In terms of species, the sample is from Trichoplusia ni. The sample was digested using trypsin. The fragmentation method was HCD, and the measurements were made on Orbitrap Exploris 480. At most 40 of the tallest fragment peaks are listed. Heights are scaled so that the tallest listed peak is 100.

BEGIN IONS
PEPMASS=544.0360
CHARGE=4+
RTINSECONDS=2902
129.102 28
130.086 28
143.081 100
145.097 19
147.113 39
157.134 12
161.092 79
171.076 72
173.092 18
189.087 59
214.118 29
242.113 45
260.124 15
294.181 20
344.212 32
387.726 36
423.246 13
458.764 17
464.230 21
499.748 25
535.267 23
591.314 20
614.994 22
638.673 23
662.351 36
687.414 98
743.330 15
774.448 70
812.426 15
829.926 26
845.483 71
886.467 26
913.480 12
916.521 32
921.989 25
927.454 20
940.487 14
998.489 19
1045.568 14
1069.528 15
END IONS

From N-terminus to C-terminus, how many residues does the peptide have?
It has 21 residues.

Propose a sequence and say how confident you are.
STAAALAREEQEAASPTRSVK
Confidence: 0.99

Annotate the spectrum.
y1-H2O = 129.102 | y1-NH3 = 130.086 | internal AA = 143.081 | internal TA-CO = 145.097 | y1 = 147.113 | a2 = 161.092 | b2-H2O = 171.076 | internal TA = 173.092 | b2 = 189.087 | internal AAA = 214.118 | b3-H2O = 242.113 | b3 = 260.124 | y6++ = 344.212 | y7++ = 387.726 | y8++ = 423.246 | y9++ = 458.764 | y16+++ = 591.314 | y17+++ = 614.994 | y18+++ = 638.673 | y19+++ = 662.351 | y6 = 687.414 | y7 = 774.448 | y15++ = 829.926 | y8 = 845.483 | y16++ = 886.467 | y17-NH3++ = 913.480 | y9 = 916.521 | y17++ = 921.989 | y10 = 1045.568

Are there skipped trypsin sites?
2, on the C-terminal side of R8 and R18.

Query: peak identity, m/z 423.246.
Identity of m/z 423.246: y8++ - the last 8 residues (ASPTRSVK), charge 2+.

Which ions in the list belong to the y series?
y1, y6, y7, y8, y9, y10, y15, y16, y17, y18 and y19.

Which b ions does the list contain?
b2 and b3.